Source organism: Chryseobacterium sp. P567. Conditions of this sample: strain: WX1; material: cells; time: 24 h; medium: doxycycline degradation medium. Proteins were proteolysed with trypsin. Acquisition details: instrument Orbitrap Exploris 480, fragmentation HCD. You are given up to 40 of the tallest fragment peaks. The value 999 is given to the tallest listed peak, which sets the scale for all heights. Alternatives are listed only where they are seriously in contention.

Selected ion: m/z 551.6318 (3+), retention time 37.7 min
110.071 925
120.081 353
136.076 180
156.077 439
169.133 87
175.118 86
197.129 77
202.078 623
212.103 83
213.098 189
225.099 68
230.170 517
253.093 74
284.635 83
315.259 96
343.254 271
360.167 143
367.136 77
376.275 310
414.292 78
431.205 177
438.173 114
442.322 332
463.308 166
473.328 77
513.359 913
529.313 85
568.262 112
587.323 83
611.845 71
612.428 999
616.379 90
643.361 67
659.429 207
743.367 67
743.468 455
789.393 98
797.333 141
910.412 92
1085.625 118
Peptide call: (tmt)-IVAVMINDHAFGH (almost certain, 99%)
Modified residues: a TMT 6/10/11-plex tag on the N-terminus | Calculated monoisotopic mass: 1651.8707 Da | Share of listed intensity explained: 73% | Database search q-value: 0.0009 | Termini: one end was not made by the enzyme
Fragment assignments:
110.071 925 H immonium
120.081 353 F immonium
136.076 180 ?
156.077 439 y(1)
169.133 87 ?
175.118 86 ?
197.129 77 ?
202.078 623 ?
212.103 83 ?
213.098 189 y(2)
225.099 68 int(DH-CO)
230.170 517 cleaved tag
253.093 74 int(DH)
284.635 83 y(5)++
315.259 96 a(1)
343.254 271 b(1)
360.167 143 y(3)
367.136 77 int(NDH)
376.275 310 ?
414.292 78 ?
431.205 177 y(4)
438.173 114 int(NDHA)
442.322 332 b(2)
463.308 166 ?
473.328 77 ?
513.359 913 b(3)
529.313 85 ?
568.262 112 y(5)
587.323 83 ?
611.845 71 b(9)++
612.428 999 b(4)
616.379 90 ?
643.361 67 ?
659.429 207 ?
743.367 67 ?
743.468 455 b(5)
789.393 98 ?
797.333 141 y(7)
910.412 92 y(8)
1085.625 118 b(8)